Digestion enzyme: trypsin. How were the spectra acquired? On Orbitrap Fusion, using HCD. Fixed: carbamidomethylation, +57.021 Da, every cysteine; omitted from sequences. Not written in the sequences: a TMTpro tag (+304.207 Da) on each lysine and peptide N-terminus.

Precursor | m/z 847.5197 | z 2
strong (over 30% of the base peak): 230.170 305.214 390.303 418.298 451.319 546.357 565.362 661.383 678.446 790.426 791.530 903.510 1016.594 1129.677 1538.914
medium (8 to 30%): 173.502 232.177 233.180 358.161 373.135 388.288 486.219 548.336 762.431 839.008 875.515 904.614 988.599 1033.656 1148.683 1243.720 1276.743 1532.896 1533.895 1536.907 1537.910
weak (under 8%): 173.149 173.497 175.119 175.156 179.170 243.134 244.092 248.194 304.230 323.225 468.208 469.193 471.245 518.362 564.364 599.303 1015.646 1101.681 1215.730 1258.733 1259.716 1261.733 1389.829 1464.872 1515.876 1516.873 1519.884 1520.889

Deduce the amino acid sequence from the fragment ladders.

The neutral mass of the precursor (m/z 847.5197, 2+) is 1693.025 Da.

Reading from the C-terminal end, the y series starts at water plus a proton (19.018):
y1 451.319: +432.301 = K(+304.21)
y2 565.362: +114.043 = N
y3 678.446: +113.084 = L/I
y4 791.530: +113.084 = L/I
y5 904.614: +113.084 = L/I
y6 1033.656: +129.042 = E
y7 1148.683: +115.027 = D
y8 1276.743: +128.060 = Q
Mass difference, last y ion to MH+: 417.29 = L/I with the terminal +304.21

The b series goes from the N-terminus, and its starting value is a proton (1.007):
b1 418.298: +417.291 = L/I with the terminal +304.21
b2 546.357: +128.059 = Q
b3 661.383: +115.026 = D
b4 790.426: +129.043 = E
b5 903.510: +113.084 = L/I
b6 1016.594: +113.084 = L/I
b7 1129.677: +113.083 = L/I
b8 1243.720: +114.043 = N
Step from the final b ion to the whole peptide (MH+ - H2O): 432.30 = K(+304.21)

Peptide: LQDELLLNK | calculated mass: 1693.027 Da. The steps do not tell L from I, so the letters chosen there are not shown by the ladders.

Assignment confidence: near certain
Ion assignments: internal EL 243.134, internal QD 244.092, whole tag 305.214, internal DEL 358.161, internal QDE 373.135, a1 390.303, b1 418.298, y1 451.319, internal DELL 471.245, internal QDEL 486.219, a2 518.362, b2 546.357, y2-NH3 548.336, y2 565.362, b3 661.383, y3 678.446, a4 762.431, b4 790.426, y4 791.530, p-NH3++ 839.008, a5 875.515, b5 903.510, y5 904.614, a6 988.599, y6-H2O 1015.646, b6 1016.594, y6 1033.656, a7 1101.681, b7 1129.677, y7 1148.683, a8 1215.730, b8 1243.720, y8-H2O 1258.733, y8-NH3 1259.716, y8 1276.743